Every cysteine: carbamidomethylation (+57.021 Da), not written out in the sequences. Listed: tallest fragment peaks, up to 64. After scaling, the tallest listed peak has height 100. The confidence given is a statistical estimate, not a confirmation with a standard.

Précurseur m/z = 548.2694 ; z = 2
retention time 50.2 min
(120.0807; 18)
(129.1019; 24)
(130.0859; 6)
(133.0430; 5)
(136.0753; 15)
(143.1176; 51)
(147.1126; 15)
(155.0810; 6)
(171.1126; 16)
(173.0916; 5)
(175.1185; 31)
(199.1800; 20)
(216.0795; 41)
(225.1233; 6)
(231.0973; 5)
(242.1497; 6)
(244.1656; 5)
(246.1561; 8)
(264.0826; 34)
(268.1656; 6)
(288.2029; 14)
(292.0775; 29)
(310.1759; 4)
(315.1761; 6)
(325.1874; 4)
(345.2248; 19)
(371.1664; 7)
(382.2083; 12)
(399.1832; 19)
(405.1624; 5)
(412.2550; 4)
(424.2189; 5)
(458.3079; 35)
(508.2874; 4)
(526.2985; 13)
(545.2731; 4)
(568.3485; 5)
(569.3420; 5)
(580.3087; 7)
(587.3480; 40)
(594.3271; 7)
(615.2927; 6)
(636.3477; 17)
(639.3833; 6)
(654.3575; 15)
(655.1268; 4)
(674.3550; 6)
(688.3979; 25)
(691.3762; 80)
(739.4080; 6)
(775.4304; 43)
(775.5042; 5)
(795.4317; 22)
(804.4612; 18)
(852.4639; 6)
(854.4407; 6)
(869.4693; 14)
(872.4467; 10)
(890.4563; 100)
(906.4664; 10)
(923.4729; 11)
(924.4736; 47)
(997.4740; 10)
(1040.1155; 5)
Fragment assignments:
mz,ion
691.3762,y6
264.0826,a2
292.0775,b2
129.1019,y1-18
804.4612,y7
147.1126,y1
136.0753,immonium Y
382.2083,int(PGLN)
594.3271,y5
268.1656,int(LPG)
130.0859,y1-17
674.3550,y6-17
424.2189,y3
405.1624,b3
133.0430,a1
545.2731,int(PGLNY)
310.1759,y2
Peptide call: CMLPGLNYK
Match confidence: 0.99
Calculated mass: 1094.5253 Da
Matched intensity: 26%
Order taken from the database: C1-M2, G5-L6
Apparently also in the isolation window: QLAVNAGVDSTELVAR (3+, m/z 548.30): y1 175.1185, b2 242.1497, y2 246.1561, y3 345.2248, b4 412.2550, y4 458.3079, b5 526.2985, y5 587.3480, b7 654.3575, y6 688.3979, y7 775.4304, y8 890.4563

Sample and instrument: Sampled organism(s): Schistosoma mansoni. The protease used was trypsin. Instrument | Q Exactive HF.